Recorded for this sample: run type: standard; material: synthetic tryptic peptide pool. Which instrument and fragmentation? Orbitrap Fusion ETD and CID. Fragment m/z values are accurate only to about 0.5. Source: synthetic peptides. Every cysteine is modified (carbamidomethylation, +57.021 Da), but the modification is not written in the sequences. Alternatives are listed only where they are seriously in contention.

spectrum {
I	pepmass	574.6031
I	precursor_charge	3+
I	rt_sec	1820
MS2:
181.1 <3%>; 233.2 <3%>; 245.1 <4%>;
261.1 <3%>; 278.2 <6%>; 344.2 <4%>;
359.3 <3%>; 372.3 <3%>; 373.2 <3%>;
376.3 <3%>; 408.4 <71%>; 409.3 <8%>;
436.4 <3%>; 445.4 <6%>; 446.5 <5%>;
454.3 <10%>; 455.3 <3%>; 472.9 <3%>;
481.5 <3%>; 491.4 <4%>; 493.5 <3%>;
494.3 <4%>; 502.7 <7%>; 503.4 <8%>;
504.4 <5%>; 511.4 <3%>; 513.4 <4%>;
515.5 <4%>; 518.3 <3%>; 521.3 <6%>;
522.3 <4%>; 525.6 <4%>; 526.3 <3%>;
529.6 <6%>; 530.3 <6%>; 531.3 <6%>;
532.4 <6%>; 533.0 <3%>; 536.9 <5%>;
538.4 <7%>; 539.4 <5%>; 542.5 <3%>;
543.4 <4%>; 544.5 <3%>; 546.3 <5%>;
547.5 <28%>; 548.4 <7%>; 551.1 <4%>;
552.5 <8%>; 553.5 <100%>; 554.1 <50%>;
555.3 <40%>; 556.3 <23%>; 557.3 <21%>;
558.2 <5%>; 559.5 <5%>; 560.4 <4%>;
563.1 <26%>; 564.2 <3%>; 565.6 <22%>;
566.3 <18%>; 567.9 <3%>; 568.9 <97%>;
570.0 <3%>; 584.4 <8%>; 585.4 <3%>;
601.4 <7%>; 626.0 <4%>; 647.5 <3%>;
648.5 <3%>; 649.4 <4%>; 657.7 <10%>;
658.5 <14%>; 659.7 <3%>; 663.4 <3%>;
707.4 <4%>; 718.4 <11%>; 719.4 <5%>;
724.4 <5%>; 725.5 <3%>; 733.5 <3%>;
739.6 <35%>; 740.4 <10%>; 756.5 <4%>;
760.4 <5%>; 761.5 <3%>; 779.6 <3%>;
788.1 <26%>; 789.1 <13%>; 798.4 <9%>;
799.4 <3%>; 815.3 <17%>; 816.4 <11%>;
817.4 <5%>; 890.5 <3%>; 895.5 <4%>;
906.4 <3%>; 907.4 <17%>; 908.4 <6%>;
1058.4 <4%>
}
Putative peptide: M[Oxidation]PYLKEEPYFGM[Oxidation]GK (high, 99%)
PTMs: oxidation on M1 and oxidation on M12
Chemical formula: C79H116N16O23S2
Calculated mass: 1720.7841 Da
Bond coverage: 5 of 13
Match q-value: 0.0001
Measured neutral mass: 1720.787 Da
Order taken from the database: Y3-L4, K5-E7, Y9-K14
Interpreted peaks: y6 (718.4); y7 (815.3); y12^2 (739.6); y13^2 (788.1); b2 (245.1); b4 (521.3); b7 (907.4); b7^2 (454.3); y7-NH3 (798.4); y4 or y7^2 (408.4); b10^2 or y11^2 (657.7); parent-H2O^3 (568.9); y6 13C (719.4); y7-NH3 13C (799.4); y7 13C (816.4); b7 13C (908.4)